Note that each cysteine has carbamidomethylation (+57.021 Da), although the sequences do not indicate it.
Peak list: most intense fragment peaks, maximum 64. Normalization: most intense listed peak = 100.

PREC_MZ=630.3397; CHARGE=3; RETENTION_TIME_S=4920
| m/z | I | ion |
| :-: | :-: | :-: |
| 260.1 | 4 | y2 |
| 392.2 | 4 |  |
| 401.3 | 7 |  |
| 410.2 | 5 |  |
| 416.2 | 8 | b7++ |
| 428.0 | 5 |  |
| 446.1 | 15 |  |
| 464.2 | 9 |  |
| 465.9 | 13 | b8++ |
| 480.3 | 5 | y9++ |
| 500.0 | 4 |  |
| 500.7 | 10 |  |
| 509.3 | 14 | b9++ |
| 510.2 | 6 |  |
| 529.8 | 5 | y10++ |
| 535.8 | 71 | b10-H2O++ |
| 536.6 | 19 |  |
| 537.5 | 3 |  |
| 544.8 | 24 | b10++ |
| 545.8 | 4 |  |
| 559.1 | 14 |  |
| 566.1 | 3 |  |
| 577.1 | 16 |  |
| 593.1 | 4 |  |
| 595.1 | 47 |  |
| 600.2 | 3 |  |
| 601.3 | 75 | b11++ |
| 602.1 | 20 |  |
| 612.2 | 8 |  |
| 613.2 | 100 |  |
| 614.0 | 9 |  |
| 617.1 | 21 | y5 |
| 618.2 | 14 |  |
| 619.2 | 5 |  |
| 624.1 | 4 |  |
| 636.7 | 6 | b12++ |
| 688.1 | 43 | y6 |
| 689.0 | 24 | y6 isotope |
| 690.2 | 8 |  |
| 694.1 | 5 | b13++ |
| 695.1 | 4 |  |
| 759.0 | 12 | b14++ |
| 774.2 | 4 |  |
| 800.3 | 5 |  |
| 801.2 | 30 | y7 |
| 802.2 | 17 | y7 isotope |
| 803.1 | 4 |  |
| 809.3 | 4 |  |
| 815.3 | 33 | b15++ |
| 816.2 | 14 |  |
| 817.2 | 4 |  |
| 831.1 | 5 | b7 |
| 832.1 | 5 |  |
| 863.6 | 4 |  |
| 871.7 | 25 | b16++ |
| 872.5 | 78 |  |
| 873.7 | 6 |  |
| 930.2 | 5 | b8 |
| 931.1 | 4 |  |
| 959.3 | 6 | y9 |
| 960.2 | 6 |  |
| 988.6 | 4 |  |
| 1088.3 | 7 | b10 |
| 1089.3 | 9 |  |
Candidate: NPLNYTQVSALADEILK
Est. probability: 99%
Alternatives: nothing close
Molecular formula: C84H137N21O28; Calculated mass: 1887.9942 Da; Mass error: +1.6 ppm; Bond coverage: 10 of 16; Measured neutral mass: 1887.997 Da; Order taken from the database: N1-Q7

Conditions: Enzyme: trypsin. The method of fragmentation was CID. The fragment scans are low resolution (about ±0.5 m/z).